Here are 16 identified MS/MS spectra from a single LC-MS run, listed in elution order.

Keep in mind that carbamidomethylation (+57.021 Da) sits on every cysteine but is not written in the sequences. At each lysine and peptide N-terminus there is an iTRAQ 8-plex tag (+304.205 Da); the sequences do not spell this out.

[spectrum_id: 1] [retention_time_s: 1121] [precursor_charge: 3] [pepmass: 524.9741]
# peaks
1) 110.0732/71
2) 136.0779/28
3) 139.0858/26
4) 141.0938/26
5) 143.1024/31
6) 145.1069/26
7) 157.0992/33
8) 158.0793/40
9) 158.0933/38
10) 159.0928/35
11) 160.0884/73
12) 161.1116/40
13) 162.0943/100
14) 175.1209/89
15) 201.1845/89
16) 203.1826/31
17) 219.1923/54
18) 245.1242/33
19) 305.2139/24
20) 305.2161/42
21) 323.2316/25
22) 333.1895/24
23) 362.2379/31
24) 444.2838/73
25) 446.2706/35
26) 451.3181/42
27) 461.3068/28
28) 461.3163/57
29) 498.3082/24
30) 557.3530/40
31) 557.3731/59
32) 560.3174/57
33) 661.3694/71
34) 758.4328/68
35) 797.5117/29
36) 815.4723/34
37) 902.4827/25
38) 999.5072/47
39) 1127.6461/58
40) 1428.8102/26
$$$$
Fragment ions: y1+ (175.12), y6+ (661.37), b2-NH3+ (557.37), b8+ (1127.65), b1+ (461.32), y5+ (560.32), y10+ (999.51), y1-NH3+ (158.09), y4+ (446.27), y2-NH3+ (245.12), y9+ (902.48), intact tag (305.21), y3+ (333.19), b7-H2O++ (498.31)
Best candidate: RIPGSPTNLASR, 99%
Chemical formula: C60[13C]7H117N22[15N]O20 | Calculated monoisotopic mass: 1571.9050 Da | Mass error: -2.9 ppm | Protein's organism: Felis catus | Precursor neutral mass: 1571.900 Da

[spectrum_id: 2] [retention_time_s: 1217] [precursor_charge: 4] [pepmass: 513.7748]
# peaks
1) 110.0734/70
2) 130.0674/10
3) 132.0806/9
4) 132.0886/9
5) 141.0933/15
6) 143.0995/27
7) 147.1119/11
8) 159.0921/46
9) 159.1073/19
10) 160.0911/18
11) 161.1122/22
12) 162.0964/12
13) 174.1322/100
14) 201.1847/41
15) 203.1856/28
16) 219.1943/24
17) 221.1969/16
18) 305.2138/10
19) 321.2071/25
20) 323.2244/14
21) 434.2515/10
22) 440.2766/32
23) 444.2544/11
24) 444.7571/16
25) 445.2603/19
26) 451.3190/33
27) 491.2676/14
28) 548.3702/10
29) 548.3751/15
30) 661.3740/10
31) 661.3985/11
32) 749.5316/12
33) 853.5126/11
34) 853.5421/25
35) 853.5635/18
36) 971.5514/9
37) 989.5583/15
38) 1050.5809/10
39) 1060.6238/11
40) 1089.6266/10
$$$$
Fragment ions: imm(W) (159.09), y1+ (451.32), y5++ (444.76), y6+ (989.56), y2+ (548.37), b1+ (434.25), y6-H2O+ (971.55)
Best candidate: ETQRDETPGWPK, 90%
Chemical formula: C76[13C]14H142N24[15N]2O28 | Calculated monoisotopic mass: 2051.0897 Da | Mass error: -9.6 ppm | Protein's organism: Felis catus | Precursor neutral mass: 2051.070 Da

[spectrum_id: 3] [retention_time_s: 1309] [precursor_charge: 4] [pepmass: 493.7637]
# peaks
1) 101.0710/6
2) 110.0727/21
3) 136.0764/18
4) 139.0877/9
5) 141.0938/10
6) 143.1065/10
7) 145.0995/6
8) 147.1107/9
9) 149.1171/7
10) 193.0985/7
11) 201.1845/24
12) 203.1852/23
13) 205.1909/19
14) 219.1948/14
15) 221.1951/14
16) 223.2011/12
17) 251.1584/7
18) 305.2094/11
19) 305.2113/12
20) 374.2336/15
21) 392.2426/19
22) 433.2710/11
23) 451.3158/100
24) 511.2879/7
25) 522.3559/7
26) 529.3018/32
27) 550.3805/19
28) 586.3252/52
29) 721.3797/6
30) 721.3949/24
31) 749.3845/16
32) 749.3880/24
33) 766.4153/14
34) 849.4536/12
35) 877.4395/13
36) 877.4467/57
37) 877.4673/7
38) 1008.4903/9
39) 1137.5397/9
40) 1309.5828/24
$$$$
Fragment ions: y1+ (451.32), b5+ (877.45), b3+ (586.33), b2+ (529.30), a4+ (721.39), b4+ (749.39), b9+ (1309.58), imm(H) (110.07), b1+ (392.24), y2+ (550.38), imm(Y) (136.08), intact tag (305.21), a5+ (849.45), b6+ (1008.49), b7+ (1137.54), b2-H2O+ (511.29), imm(Q) (101.07)
Best candidate: SHGYQMEGDLVK, 99%
Chemical formula: C72[13C]14H138N22[15N]2O26S | Calculated monoisotopic mass: 1971.0345 Da | Mass error: -4.5 ppm | Protein's organism: Felis catus | Precursor neutral mass: 1971.026 Da

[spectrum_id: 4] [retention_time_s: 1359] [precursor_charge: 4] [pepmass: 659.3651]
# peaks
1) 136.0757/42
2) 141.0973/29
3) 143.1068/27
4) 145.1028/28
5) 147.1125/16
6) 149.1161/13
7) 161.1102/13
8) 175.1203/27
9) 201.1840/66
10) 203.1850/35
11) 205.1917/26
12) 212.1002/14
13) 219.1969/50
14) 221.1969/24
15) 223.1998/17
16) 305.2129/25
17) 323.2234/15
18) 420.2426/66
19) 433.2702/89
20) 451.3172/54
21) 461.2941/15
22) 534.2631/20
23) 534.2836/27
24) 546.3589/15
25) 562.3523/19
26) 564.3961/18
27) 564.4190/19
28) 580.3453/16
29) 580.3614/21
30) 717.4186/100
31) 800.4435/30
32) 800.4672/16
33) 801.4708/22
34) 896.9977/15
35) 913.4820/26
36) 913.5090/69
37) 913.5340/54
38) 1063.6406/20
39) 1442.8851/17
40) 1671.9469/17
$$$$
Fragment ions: b5+ (717.42), b1+ (433.27), y1+ (451.32), imm(Y) (136.08), intact tag (305.21), y2+ (580.36), y2-H2O+ (562.35), b2+ (546.36)
Best candidate: QLGGGPAGESGPRPVQYVEK, 90%
Chemical formula: C102[13C]14H188N32[15N]2O35 | Calculated monoisotopic mass: 2633.4387 Da | Mass error: -2.8 ppm | Protein's organism: Felis catus | Precursor neutral mass: 2633.431 Da

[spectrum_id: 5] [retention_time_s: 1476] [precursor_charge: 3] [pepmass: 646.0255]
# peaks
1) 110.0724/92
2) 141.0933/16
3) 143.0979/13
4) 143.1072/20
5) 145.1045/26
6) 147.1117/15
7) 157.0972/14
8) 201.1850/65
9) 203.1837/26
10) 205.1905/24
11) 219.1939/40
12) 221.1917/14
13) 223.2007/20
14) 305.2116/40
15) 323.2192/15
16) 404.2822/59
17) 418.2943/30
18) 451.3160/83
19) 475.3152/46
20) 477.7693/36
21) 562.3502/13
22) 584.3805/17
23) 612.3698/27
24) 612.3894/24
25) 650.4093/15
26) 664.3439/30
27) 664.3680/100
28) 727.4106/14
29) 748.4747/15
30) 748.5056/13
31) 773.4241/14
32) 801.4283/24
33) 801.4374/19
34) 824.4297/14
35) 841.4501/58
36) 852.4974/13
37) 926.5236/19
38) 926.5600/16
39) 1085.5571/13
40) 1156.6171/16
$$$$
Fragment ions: imm(H) (110.07), y1+ (451.32), b1+ (404.28), b2+ (475.32), intact tag (305.21), b3+ (612.37), a3+ (584.38), y3+ (650.41), y5+ (852.50), y2-NH3+ (562.35)
Best candidate: VAHNNLMAMAQK, 99%
Chemical formula: C69[13C]14H142N24[15N]2O22S2 | Calculated monoisotopic mass: 1935.0644 Da | Mass error: -5.0 ppm | Protein's organism: Felis catus | Precursor neutral mass: 1935.055 Da

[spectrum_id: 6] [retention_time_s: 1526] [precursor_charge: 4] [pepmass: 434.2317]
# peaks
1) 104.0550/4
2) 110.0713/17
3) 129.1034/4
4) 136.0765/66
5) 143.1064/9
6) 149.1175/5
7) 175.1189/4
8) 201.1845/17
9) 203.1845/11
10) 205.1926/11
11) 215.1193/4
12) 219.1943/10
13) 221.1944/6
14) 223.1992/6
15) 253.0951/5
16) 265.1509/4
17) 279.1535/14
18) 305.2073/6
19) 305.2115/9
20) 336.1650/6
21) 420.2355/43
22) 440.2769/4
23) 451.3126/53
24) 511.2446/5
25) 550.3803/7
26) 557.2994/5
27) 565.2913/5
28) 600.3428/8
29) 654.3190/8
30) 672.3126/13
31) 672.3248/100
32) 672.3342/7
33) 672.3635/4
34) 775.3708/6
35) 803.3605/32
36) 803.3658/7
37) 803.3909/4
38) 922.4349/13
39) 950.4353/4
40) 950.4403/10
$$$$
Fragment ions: b3+ (672.32), imm(Y) (136.08), y1+ (451.31), b1+ (420.24), imm(H) (110.07), b2++ (279.15), a5+ (922.43), intact tag (305.21), b3-H2O+ (654.32), y2+ (550.38), b4+ (803.37), a4+ (775.37), b2+ (557.30), internal-HD (253.10), b6++ (511.24), imm(M) (104.06), b5+ (950.44)
Best candidate: DHDMFAYVK, 99%
Chemical formula: C65[13C]14H120N18[15N]2O21S | Calculated monoisotopic mass: 1732.9068 Da | Mass error: -5.2 ppm | Protein's organism: Felis catus | Precursor neutral mass: 1732.898 Da

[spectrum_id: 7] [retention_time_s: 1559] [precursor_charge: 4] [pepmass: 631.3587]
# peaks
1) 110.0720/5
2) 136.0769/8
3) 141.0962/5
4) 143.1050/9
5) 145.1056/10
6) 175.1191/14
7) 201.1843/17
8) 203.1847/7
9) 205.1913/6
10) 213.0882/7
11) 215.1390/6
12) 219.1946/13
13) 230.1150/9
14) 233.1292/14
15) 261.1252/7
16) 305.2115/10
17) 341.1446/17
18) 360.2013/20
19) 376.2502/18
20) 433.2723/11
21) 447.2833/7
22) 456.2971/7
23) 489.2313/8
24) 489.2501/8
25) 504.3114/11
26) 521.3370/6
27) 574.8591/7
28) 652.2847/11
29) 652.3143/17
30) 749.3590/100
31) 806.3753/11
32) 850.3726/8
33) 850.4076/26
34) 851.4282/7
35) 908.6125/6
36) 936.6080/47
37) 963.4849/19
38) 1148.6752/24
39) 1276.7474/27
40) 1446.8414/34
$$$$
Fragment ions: y6+ (749.36), b4+ (936.61), b9+ (1446.84), b7+ (1276.75), y7+ (850.41), b6+ (1148.68), y3+ (360.20), y8+ (963.48), b1+ (376.25), y5+ (652.31), internal-PDQ (341.14), y1+ (175.12), internal-PY-CO (233.13), b2+ (433.27), b3+ (504.31), intact tag (305.21), y4+ (489.25), imm(Y) (136.08), internal-PY (261.13), internal-PD (213.09), b6++ (574.86), internal-IT (215.14), a4+ (908.61)
Best candidate: AGAKPDQIGIITPYEGQR, 99%
Chemical formula: C98[13C]14H184N30[15N]2O33 | Calculated monoisotopic mass: 2521.4114 Da | Mass error: -2.3 ppm | Protein's organism: Felis catus | Precursor neutral mass: 2521.406 Da

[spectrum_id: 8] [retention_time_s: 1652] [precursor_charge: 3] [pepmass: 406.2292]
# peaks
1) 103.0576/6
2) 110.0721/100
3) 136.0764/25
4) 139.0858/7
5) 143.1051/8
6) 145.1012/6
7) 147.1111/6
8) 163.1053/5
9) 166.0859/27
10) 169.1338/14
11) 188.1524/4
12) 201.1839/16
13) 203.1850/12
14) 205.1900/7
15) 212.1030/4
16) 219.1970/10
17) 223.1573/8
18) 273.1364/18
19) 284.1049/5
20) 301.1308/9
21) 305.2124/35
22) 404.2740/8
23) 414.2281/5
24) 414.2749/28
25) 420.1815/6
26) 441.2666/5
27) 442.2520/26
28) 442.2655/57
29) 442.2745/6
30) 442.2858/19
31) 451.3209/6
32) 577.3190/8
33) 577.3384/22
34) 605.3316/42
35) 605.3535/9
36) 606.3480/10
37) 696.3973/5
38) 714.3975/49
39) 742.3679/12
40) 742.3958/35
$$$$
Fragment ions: imm(H) (110.07), a3+ (714.40), b2+ (605.33), intact tag (305.21), b3+ (742.40), a1+ (414.27), y1+ (166.09), imm(Y) (136.08), a2+ (577.34), internal-YH-CO (273.14), internal-YH (301.13), b1+ (442.27)
Best candidate: HYHIPVF, 85%
Chemical formula: C53[13C]7H85N14[15N]O12 | Calculated monoisotopic mass: 1215.6707 Da | Mass error: -4.1 ppm | Protein's organism: Felis catus | Precursor neutral mass: 1215.666 Da

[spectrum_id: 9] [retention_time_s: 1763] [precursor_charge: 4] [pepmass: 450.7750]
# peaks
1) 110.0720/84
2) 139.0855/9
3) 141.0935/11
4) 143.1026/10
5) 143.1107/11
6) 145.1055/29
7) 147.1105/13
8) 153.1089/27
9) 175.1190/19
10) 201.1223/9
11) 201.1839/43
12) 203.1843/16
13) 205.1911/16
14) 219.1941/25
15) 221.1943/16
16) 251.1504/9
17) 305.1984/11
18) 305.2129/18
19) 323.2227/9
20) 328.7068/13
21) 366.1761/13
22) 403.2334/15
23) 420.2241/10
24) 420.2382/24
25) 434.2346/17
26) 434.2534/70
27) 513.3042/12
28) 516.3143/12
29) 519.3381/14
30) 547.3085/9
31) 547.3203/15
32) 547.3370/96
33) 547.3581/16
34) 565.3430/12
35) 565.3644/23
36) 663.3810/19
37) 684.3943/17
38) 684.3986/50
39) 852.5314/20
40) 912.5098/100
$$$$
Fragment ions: b1+ (420.24), b2+ (852.53), y5+ (663.38), y1+ (175.12), intact tag (305.21), y3+ (403.23), y4+ (516.31)
Best candidate: DKITAFIVER, 90%
Chemical formula: C68[13C]14H138N20[15N]2O22 | Calculated monoisotopic mass: 1799.0766 Da | Mass error: -3.2 ppm | Protein's organism: Felis catus | Precursor neutral mass: 1799.071 Da

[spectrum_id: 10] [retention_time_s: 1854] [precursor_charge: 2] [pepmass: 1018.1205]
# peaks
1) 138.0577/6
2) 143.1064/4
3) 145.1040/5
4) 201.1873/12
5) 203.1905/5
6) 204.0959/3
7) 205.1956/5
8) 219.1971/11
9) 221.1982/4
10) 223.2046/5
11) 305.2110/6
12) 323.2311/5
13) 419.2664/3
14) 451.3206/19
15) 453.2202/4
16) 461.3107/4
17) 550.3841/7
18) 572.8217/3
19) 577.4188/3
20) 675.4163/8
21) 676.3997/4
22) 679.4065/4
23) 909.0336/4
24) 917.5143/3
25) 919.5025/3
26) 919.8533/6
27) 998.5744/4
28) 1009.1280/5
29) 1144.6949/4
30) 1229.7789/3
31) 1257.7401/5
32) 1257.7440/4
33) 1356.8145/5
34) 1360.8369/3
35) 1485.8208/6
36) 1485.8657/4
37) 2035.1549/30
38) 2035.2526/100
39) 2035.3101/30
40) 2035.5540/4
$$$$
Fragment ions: y1+ (451.32), b3+ (675.42), y2+ (550.38), intact tag (305.21), precursor-H2O++ (1009.13), b9+ (1356.81), b1+ (461.31), b10+ (1485.87), b8+ (1257.74), y9+ (1360.84)
Best candidate: RVDLELNIVEVK, 99%
Chemical formula: C77[13C]14H159N23[15N]2O26 | Calculated monoisotopic mass: 2034.2298 Da | Mass error: -1.7 ppm | Protein's organism: Felis catus | Precursor neutral mass: 2034.226 Da

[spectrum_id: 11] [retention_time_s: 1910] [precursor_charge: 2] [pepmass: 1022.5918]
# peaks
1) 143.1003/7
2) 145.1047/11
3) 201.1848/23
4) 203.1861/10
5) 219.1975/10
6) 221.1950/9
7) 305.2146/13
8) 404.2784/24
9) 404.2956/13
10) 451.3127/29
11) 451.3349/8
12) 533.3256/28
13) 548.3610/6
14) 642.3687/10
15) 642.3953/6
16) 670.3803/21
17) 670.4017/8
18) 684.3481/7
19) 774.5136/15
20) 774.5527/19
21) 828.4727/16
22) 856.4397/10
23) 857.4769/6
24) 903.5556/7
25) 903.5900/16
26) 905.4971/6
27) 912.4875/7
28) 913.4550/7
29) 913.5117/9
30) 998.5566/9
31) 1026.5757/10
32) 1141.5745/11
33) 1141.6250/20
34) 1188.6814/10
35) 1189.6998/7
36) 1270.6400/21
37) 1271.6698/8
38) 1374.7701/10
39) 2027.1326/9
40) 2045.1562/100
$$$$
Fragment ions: y1+ (451.31), b2+ (533.33), b1+ (404.28), b3+ (670.38), b8+ (1270.64), y4+ (774.55), y5+ (903.59), intact tag (305.21), b7+ (1141.57), y9+ (1374.77), b6+ (1026.58), b9++ (684.35), a3+ (642.40)
Best candidate: VEHWGLDEPLLK, 99%
Chemical formula: C81[13C]14H150N22[15N]2O25 | Calculated monoisotopic mass: 2043.1614 Da | Mass error: +3.7 ppm | Precursor neutral mass: 2043.169 Da

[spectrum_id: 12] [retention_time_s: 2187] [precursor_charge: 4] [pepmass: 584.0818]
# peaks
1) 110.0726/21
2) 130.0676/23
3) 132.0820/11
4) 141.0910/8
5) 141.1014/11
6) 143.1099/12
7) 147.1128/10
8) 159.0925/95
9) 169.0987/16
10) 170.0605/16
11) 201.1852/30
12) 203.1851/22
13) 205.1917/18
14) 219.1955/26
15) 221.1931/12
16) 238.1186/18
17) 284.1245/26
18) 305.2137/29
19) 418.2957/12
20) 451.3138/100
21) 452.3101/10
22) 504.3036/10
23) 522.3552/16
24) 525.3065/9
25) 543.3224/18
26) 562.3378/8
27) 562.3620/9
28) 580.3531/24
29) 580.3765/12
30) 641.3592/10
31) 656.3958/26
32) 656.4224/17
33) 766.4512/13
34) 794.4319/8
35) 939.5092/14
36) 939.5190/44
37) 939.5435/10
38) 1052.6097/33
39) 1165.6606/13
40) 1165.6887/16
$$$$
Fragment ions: y1+ (451.31), imm(W) (159.09), b6+ (939.52), b7+ (1052.61), intact tag (305.21), b3+ (656.40), internal-PAD (284.12), y2+ (580.35), imm(H) (110.07), b2+ (543.32), internal-PA (169.10), b8+ (1165.69), y3+ (766.45), internal-PA-CO (141.10), y8++ (641.36), b2-H2O+ (525.31)
Best candidate: THLPADILPASFWEK, 99%
Chemical formula: C96[13C]14H169N25[15N]2O28 | Calculated monoisotopic mass: 2332.3041 Da | Mass error: -2.6 ppm | Protein's organism: Felis catus | Precursor neutral mass: 2332.298 Da

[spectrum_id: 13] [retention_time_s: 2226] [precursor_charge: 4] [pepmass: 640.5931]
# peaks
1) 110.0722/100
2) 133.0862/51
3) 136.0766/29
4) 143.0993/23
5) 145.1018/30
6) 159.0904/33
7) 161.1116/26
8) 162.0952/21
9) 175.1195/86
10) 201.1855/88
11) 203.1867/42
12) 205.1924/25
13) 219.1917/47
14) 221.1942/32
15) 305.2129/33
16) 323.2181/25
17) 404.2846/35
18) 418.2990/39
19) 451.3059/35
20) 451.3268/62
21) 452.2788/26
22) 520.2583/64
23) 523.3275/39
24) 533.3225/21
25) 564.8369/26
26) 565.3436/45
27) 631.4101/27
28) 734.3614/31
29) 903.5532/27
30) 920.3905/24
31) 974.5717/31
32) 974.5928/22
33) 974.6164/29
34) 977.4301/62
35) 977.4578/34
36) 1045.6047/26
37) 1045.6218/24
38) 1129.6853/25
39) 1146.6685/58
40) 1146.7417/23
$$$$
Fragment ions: imm(H) (110.07), y1+ (175.12), y4+ (520.26), y9+ (977.43), b8+ (1146.67), b7++ (523.33), intact tag (305.21), y6+ (734.36), b5+ (903.55), b5++ (452.28), b8-H2O++ (564.84), b7+ (1045.62), b6+ (974.59)
Best candidate: RLESIAATLVSHGADVDMVDR, 90%
Chemical formula: C101[13C]7H183N32[15N]O36S | Calculated monoisotopic mass: 2558.3429 Da | Mass error: +0.1 ppm | Protein's organism: Felis catus | Precursor neutral mass: 2558.343 Da

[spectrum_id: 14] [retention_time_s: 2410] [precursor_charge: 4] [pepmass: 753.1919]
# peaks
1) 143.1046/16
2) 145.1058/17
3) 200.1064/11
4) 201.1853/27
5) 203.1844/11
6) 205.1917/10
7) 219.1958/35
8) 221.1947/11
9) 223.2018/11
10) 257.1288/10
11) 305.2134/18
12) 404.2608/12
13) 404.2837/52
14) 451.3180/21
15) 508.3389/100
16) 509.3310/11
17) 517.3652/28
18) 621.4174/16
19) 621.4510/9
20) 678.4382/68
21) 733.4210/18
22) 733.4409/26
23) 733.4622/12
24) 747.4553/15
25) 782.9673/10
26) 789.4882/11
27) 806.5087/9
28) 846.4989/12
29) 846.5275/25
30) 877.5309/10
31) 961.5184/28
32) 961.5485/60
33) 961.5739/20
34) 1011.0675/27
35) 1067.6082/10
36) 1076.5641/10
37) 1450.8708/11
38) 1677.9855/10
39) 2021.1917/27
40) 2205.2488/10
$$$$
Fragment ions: y2+ (508.34), y4+ (678.44), b1+ (404.28), b2+ (517.37), b4+ (733.44), b5+ (846.53), y1+ (451.32), intact tag (305.21), y3+ (621.42), y5-NH3+ (789.49), y6+ (877.53), y5+ (806.51)
Best candidate: VISELNGKNIEDVIAQGIGK, 90%
Chemical formula: C112[13C]21H229N34[15N]3O40 | Calculated monoisotopic mass: 3008.7638 Da | Mass error: -8.4 ppm | Protein's organism: Felis catus | Precursor neutral mass: 3008.738 Da

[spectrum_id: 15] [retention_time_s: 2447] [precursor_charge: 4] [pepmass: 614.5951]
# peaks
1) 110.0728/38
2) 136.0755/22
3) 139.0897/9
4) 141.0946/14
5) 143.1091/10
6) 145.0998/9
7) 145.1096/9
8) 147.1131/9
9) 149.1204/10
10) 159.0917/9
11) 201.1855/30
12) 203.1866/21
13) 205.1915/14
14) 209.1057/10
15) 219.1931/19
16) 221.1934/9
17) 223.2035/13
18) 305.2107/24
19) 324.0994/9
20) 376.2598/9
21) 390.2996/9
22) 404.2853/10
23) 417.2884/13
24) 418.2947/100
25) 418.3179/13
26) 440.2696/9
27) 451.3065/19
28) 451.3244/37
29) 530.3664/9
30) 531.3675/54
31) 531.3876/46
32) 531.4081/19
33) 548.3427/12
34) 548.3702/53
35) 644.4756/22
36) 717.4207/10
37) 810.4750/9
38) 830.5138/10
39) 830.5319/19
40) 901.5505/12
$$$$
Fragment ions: b1+ (418.29), y2+ (548.37), b2+ (531.39), imm(H) (110.07), y1+ (451.32), b3+ (644.48), imm(Y) (136.08), b5+ (830.53), b6+ (901.55), internal-AH (209.11), a1+ (390.30), y2-H2O+ (530.37)
Best candidate: LILADALCYAHTFNPK, 90%
Chemical formula: C99[13C]14H179N27[15N]2O29S | Calculated monoisotopic mass: 2454.3555 Da | Mass error: -1.7 ppm | Protein's organism: Felis catus | Precursor neutral mass: 2454.351 Da

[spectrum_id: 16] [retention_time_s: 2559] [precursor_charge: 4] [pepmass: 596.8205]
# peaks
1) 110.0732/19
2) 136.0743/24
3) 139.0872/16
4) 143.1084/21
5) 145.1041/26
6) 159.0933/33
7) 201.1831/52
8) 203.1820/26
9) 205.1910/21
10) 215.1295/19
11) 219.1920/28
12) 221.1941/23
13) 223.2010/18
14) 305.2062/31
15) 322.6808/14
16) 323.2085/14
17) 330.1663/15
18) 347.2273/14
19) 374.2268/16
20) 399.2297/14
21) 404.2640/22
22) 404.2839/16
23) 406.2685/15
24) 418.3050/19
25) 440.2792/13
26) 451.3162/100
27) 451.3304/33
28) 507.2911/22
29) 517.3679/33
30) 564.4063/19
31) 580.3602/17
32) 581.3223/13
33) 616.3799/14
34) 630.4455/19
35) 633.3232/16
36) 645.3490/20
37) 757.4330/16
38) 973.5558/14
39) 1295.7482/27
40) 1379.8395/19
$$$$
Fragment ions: y1+ (451.32), imm(Y) (136.07), b2+ (507.29), imm(H) (110.07), y2+ (580.36), b8-H2O++ (633.32), b4+ (757.43), y3++ (347.23), b3++ (322.68)
Best candidate: MAHIFYDTFFNLEK, 90%
Chemical formula: C99[13C]14H166N24[15N]2O28S | Calculated monoisotopic mass: 2383.2496 Da | Mass error: +1.4 ppm | Protein's organism: Felis catus | Precursor neutral mass: 2383.253 Da

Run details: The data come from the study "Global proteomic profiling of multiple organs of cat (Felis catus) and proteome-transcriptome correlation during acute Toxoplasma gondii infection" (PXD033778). The sample analysed here came from Felis catus. Sample conditions: time: 7 days post-infection. The proteins underwent trypsin digestion. The experiment used TripleTOF 5600 as its mass spectrometer.